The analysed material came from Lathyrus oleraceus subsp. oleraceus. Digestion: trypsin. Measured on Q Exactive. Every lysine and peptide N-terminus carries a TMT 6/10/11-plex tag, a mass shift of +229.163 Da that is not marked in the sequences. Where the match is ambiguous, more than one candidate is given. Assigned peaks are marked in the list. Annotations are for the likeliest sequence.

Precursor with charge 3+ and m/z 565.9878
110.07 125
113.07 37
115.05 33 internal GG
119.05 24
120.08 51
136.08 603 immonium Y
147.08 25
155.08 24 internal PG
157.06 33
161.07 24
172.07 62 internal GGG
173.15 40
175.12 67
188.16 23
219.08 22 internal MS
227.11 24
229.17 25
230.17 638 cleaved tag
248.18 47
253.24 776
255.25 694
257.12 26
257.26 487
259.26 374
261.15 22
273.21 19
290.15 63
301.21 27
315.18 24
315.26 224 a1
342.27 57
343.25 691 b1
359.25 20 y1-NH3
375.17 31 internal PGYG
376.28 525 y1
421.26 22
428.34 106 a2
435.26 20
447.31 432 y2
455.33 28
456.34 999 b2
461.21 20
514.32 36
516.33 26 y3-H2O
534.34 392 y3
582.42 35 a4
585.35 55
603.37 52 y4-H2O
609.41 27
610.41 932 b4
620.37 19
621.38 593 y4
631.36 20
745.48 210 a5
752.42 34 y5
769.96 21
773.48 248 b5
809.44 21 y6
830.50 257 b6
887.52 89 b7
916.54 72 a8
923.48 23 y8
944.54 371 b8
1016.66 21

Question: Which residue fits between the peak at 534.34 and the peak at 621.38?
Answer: Observed 87.04, residue mass 87.03, matched to serine (S).

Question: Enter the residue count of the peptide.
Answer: Number of residues: 13.

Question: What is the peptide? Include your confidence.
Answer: IIPGYGGGMSSAK
Confidence: 0.99

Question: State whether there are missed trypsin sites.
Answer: No site was missed.

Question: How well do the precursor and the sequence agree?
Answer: Calculated m/z 565.9883 implies an error of -0.9 ppm.

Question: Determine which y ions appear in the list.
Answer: y1, y2, y3, y4, y5, y6 and y8.

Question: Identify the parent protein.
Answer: Enoyl-[acyl-carrier-protein] reductase [NADH], chloroplastic (KIW84_074015, A0A9D4VSL7, Pisum sativum), residues 269 to 281 (shared; other genes: 2).